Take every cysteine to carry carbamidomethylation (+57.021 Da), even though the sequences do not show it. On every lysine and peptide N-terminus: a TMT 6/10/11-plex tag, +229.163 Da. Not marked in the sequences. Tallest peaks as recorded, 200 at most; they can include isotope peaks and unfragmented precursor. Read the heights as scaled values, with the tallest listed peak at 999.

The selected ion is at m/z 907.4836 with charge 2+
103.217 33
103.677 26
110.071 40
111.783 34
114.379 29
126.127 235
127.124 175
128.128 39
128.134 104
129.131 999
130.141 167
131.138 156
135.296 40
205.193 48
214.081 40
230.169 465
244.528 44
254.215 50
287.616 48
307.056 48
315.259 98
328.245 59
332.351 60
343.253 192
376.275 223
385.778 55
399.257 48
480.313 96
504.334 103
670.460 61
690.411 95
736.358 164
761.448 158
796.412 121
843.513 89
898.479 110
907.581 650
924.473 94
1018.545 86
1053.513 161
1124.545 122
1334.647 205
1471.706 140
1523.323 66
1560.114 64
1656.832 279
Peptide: LHGSGDQEAWQK
Probability correct: 0.99
Precursor mass error: +0.1 ppm; Matched intensity: 71%; Cleavages seen: 8 of 11; From protein: Cytosol aminopeptidase (LAP3, A0ABI7ZES9); Position in protein: 195-206; Taxon: Felis catus; Measured neutral mass: 1812.953 Da; Stretches of unproven order: G3-D6
Identified fragments: 376.275: y1, 504.334: y2, 690.411: y3, 761.448: y4, 1018.545: y6, 1334.647: y10, 1471.706: y11, 736.358: y11²⁺, 343.253: b1, 480.313: b2, 796.412: b6, 924.473: b7, 1053.513: b8, 1124.545: b9, 315.259: a1, 898.479: precursor-H2O²⁺, 110.071: immonium H, 230.169: cleaved tag, 126.127: reporter, 127.124: reporter, 128.128: reporter, 128.134: reporter, 129.131: reporter, 130.141: reporter, 131.138: reporter

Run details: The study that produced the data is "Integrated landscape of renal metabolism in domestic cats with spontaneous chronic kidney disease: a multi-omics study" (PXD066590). This sample is of Felis catus origin. The enzyme used for digestion was trypsin. MS instrument: Orbitrap Fusion Lumos.